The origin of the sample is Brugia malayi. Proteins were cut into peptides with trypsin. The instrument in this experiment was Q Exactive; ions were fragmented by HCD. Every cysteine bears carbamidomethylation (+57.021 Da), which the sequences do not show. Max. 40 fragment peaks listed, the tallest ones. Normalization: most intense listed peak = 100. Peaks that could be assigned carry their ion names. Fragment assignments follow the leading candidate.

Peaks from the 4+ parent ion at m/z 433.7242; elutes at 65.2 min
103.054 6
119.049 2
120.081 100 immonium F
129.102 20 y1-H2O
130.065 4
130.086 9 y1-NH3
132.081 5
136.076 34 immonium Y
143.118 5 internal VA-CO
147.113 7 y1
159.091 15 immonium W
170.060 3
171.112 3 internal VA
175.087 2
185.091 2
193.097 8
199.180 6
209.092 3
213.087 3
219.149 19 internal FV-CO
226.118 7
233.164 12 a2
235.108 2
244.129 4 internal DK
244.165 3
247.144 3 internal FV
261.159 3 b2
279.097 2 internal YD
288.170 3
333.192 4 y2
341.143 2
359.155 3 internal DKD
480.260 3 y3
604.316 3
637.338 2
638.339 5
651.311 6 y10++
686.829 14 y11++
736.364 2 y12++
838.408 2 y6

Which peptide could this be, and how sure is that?
IFVAGYDKDKDFWK
How sure: 99%

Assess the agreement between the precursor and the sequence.
Since the calculated m/z is 433.7240, the error works out to +0.5 ppm.

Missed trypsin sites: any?
2; cleavage was missed after K8 and K10.

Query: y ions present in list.
y1, y2, y3, y6, y10, y11 and y12.